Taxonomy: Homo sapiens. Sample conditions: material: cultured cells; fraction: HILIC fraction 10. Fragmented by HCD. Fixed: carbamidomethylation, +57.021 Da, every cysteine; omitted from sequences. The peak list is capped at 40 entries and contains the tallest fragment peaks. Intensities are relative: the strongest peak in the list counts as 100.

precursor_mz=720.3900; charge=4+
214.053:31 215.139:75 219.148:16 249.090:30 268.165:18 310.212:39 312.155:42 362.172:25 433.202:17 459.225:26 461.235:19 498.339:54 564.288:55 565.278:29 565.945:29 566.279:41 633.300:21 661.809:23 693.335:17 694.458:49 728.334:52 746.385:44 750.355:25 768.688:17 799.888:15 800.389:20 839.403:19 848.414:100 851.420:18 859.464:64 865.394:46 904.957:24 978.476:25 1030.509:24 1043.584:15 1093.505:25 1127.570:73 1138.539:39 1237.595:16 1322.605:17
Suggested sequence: KAEKNGVKITLPVDFVTADKFDENAK selected as M+1 (highly likely)
Modified residues: none
Calculated monoisotopic mass: 2876.5284 Da
From protein: Phosphoglycerate kinase 1 (PGK1, P00558)
Residues: 272-297
Neutral mass: 2877.531 Da (M+1 peak)
Identified fragments: int LPV (310.212) | b(3)-NH3+ (312.155) | y(6)++ (362.172) | int PVDF (459.225) | y(4)+ (461.235) | y(15)+++ (565.945) | y(15)+++ isotope (566.279) | y(13)++ (750.355) | y(14)++ (799.888) | y(14)++ isotope (800.389) | y(15)-H2O++ (839.403) | y(15)++ (848.414) | y(7)+ (851.420) | y(16)++ (904.957) | y(10)+ (1138.539) | y(11)+ (1237.595)